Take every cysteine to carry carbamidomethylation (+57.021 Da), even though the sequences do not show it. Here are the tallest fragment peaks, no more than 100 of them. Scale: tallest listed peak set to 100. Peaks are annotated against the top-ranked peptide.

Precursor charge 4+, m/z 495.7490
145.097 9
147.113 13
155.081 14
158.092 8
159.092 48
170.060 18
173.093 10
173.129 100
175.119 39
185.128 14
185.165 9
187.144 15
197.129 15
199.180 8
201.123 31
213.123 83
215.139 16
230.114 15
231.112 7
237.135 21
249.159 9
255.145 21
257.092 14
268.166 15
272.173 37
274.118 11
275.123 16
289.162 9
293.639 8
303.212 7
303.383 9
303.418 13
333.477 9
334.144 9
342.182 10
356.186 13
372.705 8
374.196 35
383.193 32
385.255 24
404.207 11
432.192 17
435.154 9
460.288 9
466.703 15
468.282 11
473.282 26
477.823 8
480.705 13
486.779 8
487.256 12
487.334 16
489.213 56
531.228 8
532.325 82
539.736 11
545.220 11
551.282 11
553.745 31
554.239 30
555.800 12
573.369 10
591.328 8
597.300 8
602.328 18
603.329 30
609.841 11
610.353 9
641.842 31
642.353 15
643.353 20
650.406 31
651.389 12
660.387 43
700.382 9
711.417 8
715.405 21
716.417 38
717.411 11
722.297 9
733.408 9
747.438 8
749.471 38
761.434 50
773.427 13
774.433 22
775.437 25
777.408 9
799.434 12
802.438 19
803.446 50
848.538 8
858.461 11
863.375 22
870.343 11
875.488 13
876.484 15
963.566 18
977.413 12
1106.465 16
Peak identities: y1 = 175.12, y2 = 272.17, y3 = 385.26, y4 = 532.33, y5 = 660.39, y6 = 761.43, b2 = 237.14, b3 = 374.20, b5^2 = 293.64, b7 = 863.38, b7^2 = 432.19, b8 = 977.41, b8^2 = 489.21, b9 = 1106.47, b9^2 = 553.75, y1-17 = 158.09, y2-17 = 255.15, y5-17 = 643.35, y6-17^2 = 372.71, b3-18 = 356.19, b8-17^2 = 480.71, b9-17^2 = 545.22
First choice: VHHPDYNNELTQFLPR (almost certain, 99%)
Modifications: none | Calculated mass: 1978.9650 Da | Intensity explained: 30% | Bond coverage: 12 of 15 | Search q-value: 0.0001 | Protein match: PDZ domain-containing protein 11 (PDZD11, Q5EBL8) | Position in protein: 31-46 | Taxon: Homo sapiens | Measured neutral mass: 1978.967 Da

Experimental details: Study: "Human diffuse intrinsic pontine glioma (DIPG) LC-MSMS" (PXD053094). The specimen is from Homo sapiens. Conditions of this sample: material: anti-Flag immunoprecipitate from whole-cell lysate; extract: Flag affinity pull-down, SDS-PAGE gel bands. The sample was digested using trypsin. For these measurements the instrument was Q Exactive HF and fragmentation was done by HCD.